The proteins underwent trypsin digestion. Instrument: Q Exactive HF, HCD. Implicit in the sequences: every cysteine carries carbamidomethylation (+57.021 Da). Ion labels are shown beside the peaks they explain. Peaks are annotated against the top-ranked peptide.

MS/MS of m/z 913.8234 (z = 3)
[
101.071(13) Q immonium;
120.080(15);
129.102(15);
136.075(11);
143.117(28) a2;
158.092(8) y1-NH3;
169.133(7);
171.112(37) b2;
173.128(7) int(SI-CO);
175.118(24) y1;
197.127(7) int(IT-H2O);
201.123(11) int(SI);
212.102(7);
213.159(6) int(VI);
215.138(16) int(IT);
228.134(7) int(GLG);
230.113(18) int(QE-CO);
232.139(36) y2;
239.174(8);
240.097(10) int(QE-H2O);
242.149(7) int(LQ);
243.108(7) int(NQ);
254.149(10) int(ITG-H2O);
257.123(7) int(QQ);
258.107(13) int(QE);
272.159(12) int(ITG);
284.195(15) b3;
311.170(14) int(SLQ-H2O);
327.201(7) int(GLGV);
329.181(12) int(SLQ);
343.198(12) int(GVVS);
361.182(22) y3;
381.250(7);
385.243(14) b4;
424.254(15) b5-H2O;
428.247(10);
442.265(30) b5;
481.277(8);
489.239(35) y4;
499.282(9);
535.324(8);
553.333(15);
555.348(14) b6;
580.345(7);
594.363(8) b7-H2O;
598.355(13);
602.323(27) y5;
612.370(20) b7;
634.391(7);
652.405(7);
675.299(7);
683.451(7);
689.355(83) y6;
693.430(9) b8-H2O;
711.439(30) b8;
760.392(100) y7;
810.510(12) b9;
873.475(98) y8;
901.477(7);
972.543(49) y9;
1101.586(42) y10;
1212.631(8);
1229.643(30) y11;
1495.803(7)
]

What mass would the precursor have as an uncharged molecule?
Applying (m/z − 1.00728) × 3 yields 2738.448 Da.

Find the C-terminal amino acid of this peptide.
Arginine (R).

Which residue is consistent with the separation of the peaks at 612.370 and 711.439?
The match is valine (V): gap 99.069, residue mass 99.068.

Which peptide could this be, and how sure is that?
AVITGLGVVSSIGNNQQEVLASLQEGR
Confidence in the match: very high, 99%

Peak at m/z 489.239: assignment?
The peak at m/z 489.239 is y4: the last 4 residues (QEGR), charge 1+.

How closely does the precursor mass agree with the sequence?
The calculated m/z equals 913.8260; accordingly, the error equals -2.9 ppm.

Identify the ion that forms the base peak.
That's y7 at m/z 760.392, in other words the last 7 residues (ASLQEGR), charge 1+.

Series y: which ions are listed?
y1, y2, y3, y4, y5, y6, y7, y8, y9, y10 and y11.